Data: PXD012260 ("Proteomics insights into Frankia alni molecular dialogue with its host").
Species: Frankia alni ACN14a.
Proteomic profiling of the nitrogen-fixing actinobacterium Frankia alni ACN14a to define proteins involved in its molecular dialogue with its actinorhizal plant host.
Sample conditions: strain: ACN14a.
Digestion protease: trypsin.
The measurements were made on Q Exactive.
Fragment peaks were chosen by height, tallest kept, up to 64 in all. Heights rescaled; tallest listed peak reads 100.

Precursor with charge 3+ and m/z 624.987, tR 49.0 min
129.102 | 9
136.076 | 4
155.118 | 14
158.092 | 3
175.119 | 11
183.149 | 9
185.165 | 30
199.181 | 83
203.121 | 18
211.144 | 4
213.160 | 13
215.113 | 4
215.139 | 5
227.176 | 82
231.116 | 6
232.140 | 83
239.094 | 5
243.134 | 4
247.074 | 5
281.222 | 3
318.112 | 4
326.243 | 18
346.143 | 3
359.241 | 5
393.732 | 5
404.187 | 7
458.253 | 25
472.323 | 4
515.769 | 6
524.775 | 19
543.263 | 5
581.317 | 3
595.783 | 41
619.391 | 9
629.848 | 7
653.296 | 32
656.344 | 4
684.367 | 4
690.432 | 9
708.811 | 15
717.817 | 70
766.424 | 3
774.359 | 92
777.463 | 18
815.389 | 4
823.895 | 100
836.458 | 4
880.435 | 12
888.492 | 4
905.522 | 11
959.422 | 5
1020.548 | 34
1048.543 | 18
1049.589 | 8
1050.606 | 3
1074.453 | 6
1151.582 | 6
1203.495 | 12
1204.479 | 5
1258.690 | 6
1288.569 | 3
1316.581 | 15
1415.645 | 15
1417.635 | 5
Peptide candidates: {"LLVIEDC(+57.02)DELIRGDGR": "99%"}
Modifications: carbamidomethylation on C7
Matched intensity: 70%
Protein: ATPase (FRAAL2341, Q0RN99)
Residues: 312-327
Species: Frankia alni
Annotation: 823.895 -> y14++, 774.359 -> y13++, 232.140 -> y2, 199.181 -> a2, 227.176 -> b2, 717.817 -> y12++, 595.783 -> y10++, 653.296 -> y11++, 185.165 -> internal LV-CO, 458.253 -> y8++, 326.243 -> b3, 708.811 -> y12-H2O++, 213.160 -> internal LV, 880.435 -> y15++, 175.119 -> y1, 404.187 -> y4, 515.769 -> y9++, 543.263 -> y5-NH3, 215.139 -> internal IE-CO, 393.732 -> y7++, 656.344 -> y6-NH3, 215.113 -> y2-NH3, 243.134 -> internal IE, 1288.569 -> y11-NH3, 158.092 -> y1-NH3
Another precursor seems to contribute: VMDQSAFILAR/2 at m/z 625.83, with 231.116 -> b2, 346.143 -> b3, 359.241 -> y3, 472.323 -> y4, 619.391 -> y5, 690.432 -> y6, 777.463 -> y7, 905.522 -> y8, 1020.548 -> y9, 1151.582 -> y10